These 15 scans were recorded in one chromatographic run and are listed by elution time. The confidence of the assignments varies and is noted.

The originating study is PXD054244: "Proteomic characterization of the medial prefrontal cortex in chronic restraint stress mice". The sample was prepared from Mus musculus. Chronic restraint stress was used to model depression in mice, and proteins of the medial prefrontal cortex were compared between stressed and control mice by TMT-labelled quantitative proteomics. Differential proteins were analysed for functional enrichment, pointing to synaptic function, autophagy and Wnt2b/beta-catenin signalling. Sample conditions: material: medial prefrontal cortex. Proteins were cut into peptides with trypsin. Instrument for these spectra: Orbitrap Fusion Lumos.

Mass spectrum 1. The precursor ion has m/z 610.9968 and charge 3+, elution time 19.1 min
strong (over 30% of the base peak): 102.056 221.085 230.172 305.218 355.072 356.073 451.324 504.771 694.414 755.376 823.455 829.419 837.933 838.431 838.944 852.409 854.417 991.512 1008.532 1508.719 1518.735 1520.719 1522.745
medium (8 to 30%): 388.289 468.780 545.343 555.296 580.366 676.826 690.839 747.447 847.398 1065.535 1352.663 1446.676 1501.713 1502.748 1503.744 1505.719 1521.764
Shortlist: {"(tmtpro)-RTTTEDENEK(tmtpro)": "probable, 90%"}
Species: Mus musculus
Measured neutral mass: 1829.969 Da
Marked peaks:
immonium E	102.06
intact tag	305.22
y1	451.32
b6++	504.77
b2-NH3	545.34
y2	580.37
b9++	690.84
y3	694.41
y4	823.46
b6-NH3	991.51
b6	1008.53
y9-H2O	1352.66

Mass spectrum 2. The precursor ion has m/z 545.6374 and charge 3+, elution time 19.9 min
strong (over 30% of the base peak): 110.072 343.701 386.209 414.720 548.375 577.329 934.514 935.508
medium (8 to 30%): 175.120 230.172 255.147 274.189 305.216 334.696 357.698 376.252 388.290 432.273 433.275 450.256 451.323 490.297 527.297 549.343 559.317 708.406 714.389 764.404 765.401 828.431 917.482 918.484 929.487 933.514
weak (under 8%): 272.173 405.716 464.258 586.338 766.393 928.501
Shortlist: {"(tmtpro)-ANSHGGVC(cam)PK(tmtpro)": "secure, 99%"}
Species: Mus musculus
Measured neutral mass: 1633.890 Da
Marked peaks:
immonium H	110.07
intact tag	305.22
b4++	357.70
b1	376.25
b5++	386.21
b6-H2O++	405.72
b6++	414.72
y1	451.32
b7++	464.26
b2	490.30
y2	548.38
b3-H2O	559.32
b3	577.33
y3	708.41
b4	714.39
b6	828.43

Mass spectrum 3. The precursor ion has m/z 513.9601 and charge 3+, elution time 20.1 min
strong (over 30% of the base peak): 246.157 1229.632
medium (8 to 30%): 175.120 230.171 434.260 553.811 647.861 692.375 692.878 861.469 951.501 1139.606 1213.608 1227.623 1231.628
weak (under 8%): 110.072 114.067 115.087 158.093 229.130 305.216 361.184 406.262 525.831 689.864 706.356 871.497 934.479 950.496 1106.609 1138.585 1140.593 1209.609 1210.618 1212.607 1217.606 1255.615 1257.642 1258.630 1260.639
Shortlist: {"(tmtpro)-EPSK(tmtpro)EDAR": "secure, 99%"}
Species: Mus musculus
Measured neutral mass: 1538.858 Da
Marked peaks:
y1-NH3	158.09
y1	175.12
y2-NH3	229.13
y2	246.16
intact tag	305.22
y3	361.18
a1	406.26
b1	434.26
b4++	525.83
y7++	553.81
b6++	647.86
int PSK(tmtpro)ED	861.47
y7	1106.61

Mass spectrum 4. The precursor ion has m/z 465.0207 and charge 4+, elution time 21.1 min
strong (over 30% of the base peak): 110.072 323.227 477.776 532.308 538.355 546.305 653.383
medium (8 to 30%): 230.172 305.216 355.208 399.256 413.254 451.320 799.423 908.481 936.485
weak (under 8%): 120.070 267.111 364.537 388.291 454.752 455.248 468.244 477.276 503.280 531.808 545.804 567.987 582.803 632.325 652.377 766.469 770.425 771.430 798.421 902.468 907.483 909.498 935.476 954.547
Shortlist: {"(tmtpro)-SAPVMLTLSDSK(tmtpro)": "favoured, 75%"}
Measured neutral mass: 1856.054 Da
Marked peaks:
intact tag	305.22
y1	451.32
y6++	477.78
y2	538.36
y3	653.38
y6	954.55

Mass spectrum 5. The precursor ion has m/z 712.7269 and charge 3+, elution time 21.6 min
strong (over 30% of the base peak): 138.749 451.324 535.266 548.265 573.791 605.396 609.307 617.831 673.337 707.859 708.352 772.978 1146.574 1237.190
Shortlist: {"(tmtpro)-RPSQEEDAQSVGPK(tmtpro)": "probable, 90%"}
Species: Mus musculus
Measured neutral mass: 2135.159 Da
Marked peaks:
y1	451.32
b7++	573.79
y3	605.40
b8++	609.31
y9++	617.83
b9++	673.34
b10-H2O++	707.86
b10-NH3++	708.35
b7	1146.57

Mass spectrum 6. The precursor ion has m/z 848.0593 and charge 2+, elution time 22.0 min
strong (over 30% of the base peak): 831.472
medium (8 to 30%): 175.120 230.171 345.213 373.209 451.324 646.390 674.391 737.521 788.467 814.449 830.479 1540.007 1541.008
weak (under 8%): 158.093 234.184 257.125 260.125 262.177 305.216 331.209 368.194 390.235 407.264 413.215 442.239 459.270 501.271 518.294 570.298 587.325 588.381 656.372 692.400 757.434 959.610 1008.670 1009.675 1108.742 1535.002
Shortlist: {"(tmtpro)-K(tmtpro)VTAVHK(tmtpro)": "favoured, 70%", "(tmtpro)-LSK(tmtpro)AVHK(tmtpro)": "outside chance, 15%"}
The fragments do not clearly separate these candidates.
Measured neutral mass: 1694.104 Da
Marked peaks, taking the likeliest candidate:
intact tag	305.22
y1	451.32
y2	588.38
b1	737.52
b4	1008.67
b4 13C	1009.68

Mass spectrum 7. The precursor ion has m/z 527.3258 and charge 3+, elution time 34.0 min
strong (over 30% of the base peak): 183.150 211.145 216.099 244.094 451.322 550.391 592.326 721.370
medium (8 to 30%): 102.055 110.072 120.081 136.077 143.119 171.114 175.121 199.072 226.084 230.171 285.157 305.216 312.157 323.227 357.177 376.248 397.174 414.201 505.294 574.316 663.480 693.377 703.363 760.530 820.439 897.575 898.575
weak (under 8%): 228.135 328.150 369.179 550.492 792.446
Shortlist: {"(tmtpro)-AESEVPIVK(tmtpro)": "secure, 99%"}
Species: Mus musculus
Measured neutral mass: 1578.956 Da
Marked peaks:
immonium E	102.06
int PI-CO	183.15
int PI	211.15
intact tag	305.22
b1	376.25
y1	451.32
b2	505.29
y2	550.39
b3-H2O	574.32
b3	592.33
y3	663.48
a4	693.38
b4-H2O	703.36
b4	721.37
y4	760.53
a5	792.45
b5	820.44

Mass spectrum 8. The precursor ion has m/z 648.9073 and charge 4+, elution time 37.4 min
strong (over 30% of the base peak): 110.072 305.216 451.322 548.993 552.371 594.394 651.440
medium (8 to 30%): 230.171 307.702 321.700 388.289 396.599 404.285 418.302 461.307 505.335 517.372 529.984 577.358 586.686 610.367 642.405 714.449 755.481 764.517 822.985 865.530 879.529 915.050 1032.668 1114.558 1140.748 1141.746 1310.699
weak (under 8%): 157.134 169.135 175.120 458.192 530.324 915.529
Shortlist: {"(tmtpro)-LSHLK(tmtpro)PSSEGLAIVTK(tmtpro)": "secure, 99%"}
Species: Mus musculus
Measured neutral mass: 2591.600 Da
Marked peaks:
immonium H	110.07
intact tag	305.22
b3++	321.70
b5+++	396.60
b1	418.30
y1	451.32
int PSSEG	458.19
b2	505.34
b9+++	529.98
b10+++	548.99
y2	552.37
b11+++	586.69
b5++	594.39
b12+++	610.37
y3	651.44
b4	755.48
y4	764.52
b10++	822.99
b11++	879.53
b12++	915.05

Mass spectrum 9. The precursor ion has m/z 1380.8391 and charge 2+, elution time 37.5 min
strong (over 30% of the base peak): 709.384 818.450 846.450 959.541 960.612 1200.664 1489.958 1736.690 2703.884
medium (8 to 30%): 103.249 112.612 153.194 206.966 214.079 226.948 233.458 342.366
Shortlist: {"(tmtpro)-FQEHIIQAPK(tmtpro)PVEAIK(tmtpro)": "probable, 90%"}
Species: Mus musculus
Measured neutral mass: 2759.664 Da
Marked peaks:
b3	709.38
a4	818.45
b4	846.45
b5	959.54
y6	960.61
b7	1200.66
y8	1489.96

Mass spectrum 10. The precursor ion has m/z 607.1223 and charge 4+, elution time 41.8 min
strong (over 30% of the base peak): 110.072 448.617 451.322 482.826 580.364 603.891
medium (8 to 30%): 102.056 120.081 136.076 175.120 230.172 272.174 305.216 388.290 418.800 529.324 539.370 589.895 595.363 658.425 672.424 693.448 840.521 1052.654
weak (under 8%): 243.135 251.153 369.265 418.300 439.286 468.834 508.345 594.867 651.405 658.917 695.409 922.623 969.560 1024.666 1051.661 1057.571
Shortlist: {"(tmtpro)-K(tmtpro)VQLEHLEFLEK(tmtpro)": "secure, 99%"}
Species: Mus musculus
Measured neutral mass: 2424.460 Da
Marked peaks:
immonium E	102.06
immonium H	110.07
immonium F	120.08
int LE	243.14
int HL	251.15
intact tag	305.22
b1++	369.27
b2++	418.80
b6+++	448.62
y1	451.32
b3++	482.83
b8+++	529.32
b4++	539.37
y2	580.36
b5++	603.89
b6++	672.42
y3	693.45
y4	840.52
y5	969.56

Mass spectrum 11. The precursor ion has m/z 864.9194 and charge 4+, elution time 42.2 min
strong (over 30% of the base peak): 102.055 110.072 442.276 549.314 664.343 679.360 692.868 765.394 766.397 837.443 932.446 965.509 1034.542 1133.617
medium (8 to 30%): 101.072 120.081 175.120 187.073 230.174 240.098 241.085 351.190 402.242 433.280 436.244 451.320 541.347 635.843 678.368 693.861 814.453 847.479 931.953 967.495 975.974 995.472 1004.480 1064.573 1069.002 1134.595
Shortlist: {"(tmtpro)-HVC(cam)LGYVHNFSEDSGEEQVVTTDFINR": "secure, 99%"}
Species: Mus musculus
Measured neutral mass: 3455.648 Da
Marked peaks:
immonium Q	101.07
immonium E	102.06
immonium H	110.07
immonium F	120.08
y1	175.12
int GE	187.07
b3++	351.19
y3	402.24
b5++	436.24
b1	442.28
b2	541.35
y4	549.31
b8++	635.84
y5	664.34
b9++	692.87
y6	765.39
b10++	766.40
b4	814.45
b13++	931.95
y8	965.51
b15-NH3++	995.47
b6	1034.54
y9	1064.57
b7	1133.62

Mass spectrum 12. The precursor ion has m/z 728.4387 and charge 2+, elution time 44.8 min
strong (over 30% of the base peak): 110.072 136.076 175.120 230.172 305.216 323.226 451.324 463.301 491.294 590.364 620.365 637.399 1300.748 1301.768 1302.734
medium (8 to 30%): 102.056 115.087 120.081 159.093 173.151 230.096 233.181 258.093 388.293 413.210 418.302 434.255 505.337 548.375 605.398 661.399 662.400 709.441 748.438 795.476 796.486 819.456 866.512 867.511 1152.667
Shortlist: {"(tmtpro)-WVASAWK(tmtpro)": "secure, 99%"}
Species: Mus musculus
Measured neutral mass: 1454.863 Da
Marked peaks:
immonium W	159.09
intact tag	305.22
y1	451.32
a1	463.30
b1	491.29
b2	590.36
y2-NH3	620.37
y2	637.40
b3	661.40
b4	748.44
y4	795.48
b5	819.46
y5	866.51
y5 13C	867.51

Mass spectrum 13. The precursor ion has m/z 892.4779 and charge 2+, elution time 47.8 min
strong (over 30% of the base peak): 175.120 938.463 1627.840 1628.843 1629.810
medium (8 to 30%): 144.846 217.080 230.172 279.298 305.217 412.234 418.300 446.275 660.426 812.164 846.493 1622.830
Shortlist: {"(tmtpro)-LELADYEAESLAR": "probable, 90%"}
Species: Mus musculus
Measured neutral mass: 1782.941 Da
Marked peaks:
y1	175.12
intact tag	305.22
b1	418.30
y4	446.28
b3	660.43
b5	846.49
y8	938.46

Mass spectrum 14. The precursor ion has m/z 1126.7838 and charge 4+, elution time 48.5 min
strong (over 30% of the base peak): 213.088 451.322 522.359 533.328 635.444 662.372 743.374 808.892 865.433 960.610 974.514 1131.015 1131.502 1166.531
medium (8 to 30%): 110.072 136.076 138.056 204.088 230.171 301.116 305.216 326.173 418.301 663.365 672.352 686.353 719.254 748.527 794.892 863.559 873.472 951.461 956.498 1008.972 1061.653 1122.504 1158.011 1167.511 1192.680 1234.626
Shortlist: {"(tmtpro)-IDEPNTPYHNMIGDDEDAYSDSEGNEVMTPDILAK(tmtpro)": "secure, 99%"}
Measured neutral mass: 4503.106 Da
Marked peaks:
immonium H	110.07
immonium Y	136.08
int PD	213.09
int EGN	301.12
intact tag	305.22
int PDI	326.17
b1	418.30
y1	451.32
y2	522.36
b2	533.33
y3	635.44
b3	662.37
b9++	686.35
b10++	743.37
y4	748.53
b11++	808.89
y5	863.56
b12++	865.43
b5	873.47
b14++	951.46
b6-H2O	956.50
y6	960.61
b6	974.51
b15++	1008.97
y7	1061.65
b17-NH3++	1122.50
b17++	1131.02
b18-NH3++	1158.01
b18++	1166.53
b8	1234.63

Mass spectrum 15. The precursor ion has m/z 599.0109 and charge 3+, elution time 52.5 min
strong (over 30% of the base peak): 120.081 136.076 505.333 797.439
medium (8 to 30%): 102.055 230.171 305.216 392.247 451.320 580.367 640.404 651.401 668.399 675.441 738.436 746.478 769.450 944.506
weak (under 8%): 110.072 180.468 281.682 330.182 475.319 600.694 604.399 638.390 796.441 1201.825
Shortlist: {"(tmtpro)-SIYEFLSAEK(tmtpro)": "secure, 99%"}
Species: Mus musculus
Measured neutral mass: 1794.011 Da
Marked peaks:
immonium E	102.06
immonium F	120.08
immonium Y	136.08
y2-H2O++	281.68
intact tag	305.22
b1	392.25
y1	451.32
b2	505.33
y2	580.37
a3	640.40
y3	651.40
b3	668.40
y4	738.44
b4	797.44
b5	944.51